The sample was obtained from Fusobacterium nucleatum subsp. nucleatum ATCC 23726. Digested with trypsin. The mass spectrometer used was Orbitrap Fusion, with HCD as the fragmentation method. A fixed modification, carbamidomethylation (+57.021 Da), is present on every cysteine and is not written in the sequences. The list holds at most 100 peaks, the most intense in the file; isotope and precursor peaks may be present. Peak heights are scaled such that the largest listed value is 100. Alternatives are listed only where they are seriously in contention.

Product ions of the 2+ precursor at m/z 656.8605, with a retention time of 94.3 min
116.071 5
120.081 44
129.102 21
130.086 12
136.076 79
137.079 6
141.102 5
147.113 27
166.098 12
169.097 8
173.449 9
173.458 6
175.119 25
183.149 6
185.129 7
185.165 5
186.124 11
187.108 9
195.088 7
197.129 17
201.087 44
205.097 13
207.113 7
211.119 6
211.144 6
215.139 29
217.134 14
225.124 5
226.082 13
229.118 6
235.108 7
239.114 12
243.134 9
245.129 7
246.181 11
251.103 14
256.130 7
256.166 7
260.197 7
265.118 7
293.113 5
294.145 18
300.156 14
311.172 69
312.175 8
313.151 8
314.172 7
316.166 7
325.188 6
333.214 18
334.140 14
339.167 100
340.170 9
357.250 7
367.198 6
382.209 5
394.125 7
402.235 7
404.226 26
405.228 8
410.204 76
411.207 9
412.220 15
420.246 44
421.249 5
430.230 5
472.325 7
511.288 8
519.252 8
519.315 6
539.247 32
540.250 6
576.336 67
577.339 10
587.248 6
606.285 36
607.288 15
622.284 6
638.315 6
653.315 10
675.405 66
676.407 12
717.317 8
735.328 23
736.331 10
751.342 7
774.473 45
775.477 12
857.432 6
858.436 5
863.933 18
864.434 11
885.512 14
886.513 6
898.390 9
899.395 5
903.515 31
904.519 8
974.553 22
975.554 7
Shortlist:
- [Gln->pyro-Glu]-QNIAEVVGVSSVK	high, 99%
PTMs: cyclisation to pyroglutamate on the N-terminus | Precursor mass error: +2.3 ppm | Explained intensity: 55% | Bond coverage: 11 of 12 | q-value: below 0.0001 | Protein match: Arginine--tRNA ligase (argS, Q8RG14) | Location: 410-422 | Neutral mass: 1311.706 Da
Assignments: b3 339.167, b4 410.204, a3 311.172, y6 576.336, y7 675.405, y8 774.473, y4 420.246, internal AE 201.087, b5 539.247, y9 903.515, y1 147.113, y10 974.553, y1-H2O 129.102, y3 333.214, y9-H2O 885.512, internal AEV 300.156, b2 226.082, y8 M+1 775.477, y7 M+1 676.407, y1-NH3 130.086, y2 246.181, y6 M+1 577.339, b3 M+1 340.170, b4 M+1 411.207, internal VS 187.108, y9 M+1 904.519, internal VS-H2O 169.097, a3 M+1 312.175, internal IA 185.129, internal VVG 256.166, internal IAE 314.172, y4-H2O 402.235, y10 M+1 975.554, y5 519.315, y9-H2O M+1 886.513, b6 638.315, b5 M+1 540.250, internal EV 229.118, y4 M+1 421.249, a4 382.209